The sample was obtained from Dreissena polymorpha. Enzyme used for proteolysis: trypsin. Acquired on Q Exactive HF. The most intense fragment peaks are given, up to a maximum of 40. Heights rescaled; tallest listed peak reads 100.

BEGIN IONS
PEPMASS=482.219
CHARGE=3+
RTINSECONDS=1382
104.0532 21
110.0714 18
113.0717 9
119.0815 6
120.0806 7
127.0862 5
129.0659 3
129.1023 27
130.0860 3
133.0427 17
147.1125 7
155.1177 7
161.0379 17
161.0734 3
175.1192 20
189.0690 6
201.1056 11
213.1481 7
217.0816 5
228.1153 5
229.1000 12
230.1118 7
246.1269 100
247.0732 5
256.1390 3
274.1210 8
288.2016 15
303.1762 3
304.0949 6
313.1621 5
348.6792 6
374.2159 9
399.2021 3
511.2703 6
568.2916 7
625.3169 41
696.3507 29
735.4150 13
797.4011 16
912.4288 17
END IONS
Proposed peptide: C(+57.02)IAGMDTAGGHAQR 99%
PTMs: carbamidomethylation on C1
Chemical formula: C56H93N21O20S2
Calculated monoisotopic mass: 1443.6347 Da
Intensity explained: 70%
Bond coverage: 10 of 13
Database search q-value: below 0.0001
Stretches of unproven order: C1-I2, A3-M5
Identified fragments:
a2 246.1269
y6 625.3169
y7 696.3507
immonium M 104.0532
y1 175.1192
immonium H 110.0714
a1 133.0427
y9 912.4288
y8 797.4011
y3 374.2159
b2 274.1210
y5 568.2916
int TAG 230.1118
y7^2 348.6792
int GM 189.0690
int GMD 304.0949
y4 511.2703
int DT 217.0816
int MD 247.0732
y6^2 313.1621
y4^2 256.1390
y8^2 399.2021
int GM-CO 161.0734
int AG 129.0659
y2 303.1762